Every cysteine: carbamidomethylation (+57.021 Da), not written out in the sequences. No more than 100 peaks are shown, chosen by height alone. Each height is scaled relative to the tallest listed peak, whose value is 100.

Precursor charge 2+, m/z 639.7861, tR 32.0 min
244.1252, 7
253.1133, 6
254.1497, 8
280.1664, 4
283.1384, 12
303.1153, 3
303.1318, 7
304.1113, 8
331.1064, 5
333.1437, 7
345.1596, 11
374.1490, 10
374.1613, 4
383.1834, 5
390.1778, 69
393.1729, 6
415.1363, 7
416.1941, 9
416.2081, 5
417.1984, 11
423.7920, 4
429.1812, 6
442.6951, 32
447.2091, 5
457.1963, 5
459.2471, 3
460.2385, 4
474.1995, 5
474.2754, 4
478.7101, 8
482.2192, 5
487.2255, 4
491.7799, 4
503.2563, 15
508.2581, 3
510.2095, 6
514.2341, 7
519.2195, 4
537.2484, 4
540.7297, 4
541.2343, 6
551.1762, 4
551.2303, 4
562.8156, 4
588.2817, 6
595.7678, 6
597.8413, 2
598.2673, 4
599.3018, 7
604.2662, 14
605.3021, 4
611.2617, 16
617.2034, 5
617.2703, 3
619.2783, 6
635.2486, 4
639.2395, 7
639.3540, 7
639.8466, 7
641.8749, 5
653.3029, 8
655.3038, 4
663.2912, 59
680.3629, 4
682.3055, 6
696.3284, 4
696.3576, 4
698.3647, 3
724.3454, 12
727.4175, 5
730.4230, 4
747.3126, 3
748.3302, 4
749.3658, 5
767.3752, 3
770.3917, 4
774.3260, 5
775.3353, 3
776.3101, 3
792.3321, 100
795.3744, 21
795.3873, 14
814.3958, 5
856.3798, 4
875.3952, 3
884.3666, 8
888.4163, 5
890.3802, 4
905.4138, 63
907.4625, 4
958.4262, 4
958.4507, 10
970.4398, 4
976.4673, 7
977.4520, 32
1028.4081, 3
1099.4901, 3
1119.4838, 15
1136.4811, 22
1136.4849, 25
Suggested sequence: AACALECIHAY
Chance of being right: 99%
Mods: only the fixed ones | Chemical formula: C54H83N15O17S2 | Calculated monoisotopic mass: 1277.5533 Da | Precursor mass error: +3.4 ppm | Matched intensity: 45% | Protein's organism: Caulobacter vibrioides | Neutral mass: 1277.558 Da | Termini: one end was not made by the enzyme
What each peak is: 253.1133 [y2], 390.1778 [y3], 503.2563 [y4], 663.2912 [y5], 792.3321 [y6], 905.4138 [y7], 976.4673 [y8], 1136.4849 [y9], 604.2662 [y10++], 303.1153 [b3], 374.1490 [b4], 487.2255 [b5], 776.3101 [b7], 774.3260 [y6-H2O], 958.4507 [y8-H2O], 598.2673 [b6-H2O], 345.1596 [int CAL], 416.1941 [int ACAL], 474.1995 [int CALE], 482.2192 [int CIHA], 775.3353 [y6-H2O isotope]

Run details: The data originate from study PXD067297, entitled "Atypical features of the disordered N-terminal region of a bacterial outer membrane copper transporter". Sample organism: Caulobacter vibrioides NA1000. Sample details: strain: NA1000; medium: PYE. The peptides result from digestion with trypsin. Instrument used: timsTOF Pro.